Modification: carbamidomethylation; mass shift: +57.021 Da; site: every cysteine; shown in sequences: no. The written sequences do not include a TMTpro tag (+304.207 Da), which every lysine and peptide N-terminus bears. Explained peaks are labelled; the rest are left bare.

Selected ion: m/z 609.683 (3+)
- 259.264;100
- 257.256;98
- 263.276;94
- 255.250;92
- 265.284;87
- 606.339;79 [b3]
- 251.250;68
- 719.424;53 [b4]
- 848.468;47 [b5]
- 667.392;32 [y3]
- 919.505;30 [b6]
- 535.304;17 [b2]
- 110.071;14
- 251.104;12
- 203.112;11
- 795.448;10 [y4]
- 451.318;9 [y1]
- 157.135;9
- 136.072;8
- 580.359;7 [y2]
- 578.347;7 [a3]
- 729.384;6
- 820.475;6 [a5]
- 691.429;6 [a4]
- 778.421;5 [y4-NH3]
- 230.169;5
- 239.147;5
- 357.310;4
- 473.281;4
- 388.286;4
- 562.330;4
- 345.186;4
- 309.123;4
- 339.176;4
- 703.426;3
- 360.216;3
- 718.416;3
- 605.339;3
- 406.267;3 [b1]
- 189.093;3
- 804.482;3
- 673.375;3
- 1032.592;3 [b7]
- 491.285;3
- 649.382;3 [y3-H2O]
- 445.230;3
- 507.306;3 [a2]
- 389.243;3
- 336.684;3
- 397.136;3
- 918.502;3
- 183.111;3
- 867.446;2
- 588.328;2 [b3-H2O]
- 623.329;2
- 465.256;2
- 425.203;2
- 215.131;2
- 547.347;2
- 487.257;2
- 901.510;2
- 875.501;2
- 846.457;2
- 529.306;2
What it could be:
- TEALEALQSEK [0.99]
Mods: only the fixed ones | Formula: C67[13C]14H137N15[15N]4O27 | Calculated monoisotopic mass: 1826.0282 Da | Intensity explained: 32% | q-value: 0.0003 | Protein match: Golgin subfamily A member 5 (Golga5, G3I1H4) | Location: 321-331 | Organism: Cricetulus griseus | Observed mass: 1826.027 Da | Order not shown by the fragments: none

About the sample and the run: Origin (species): Cricetulus griseus. Proteins were digested with trypsin. Acquired on timsTOF Pro.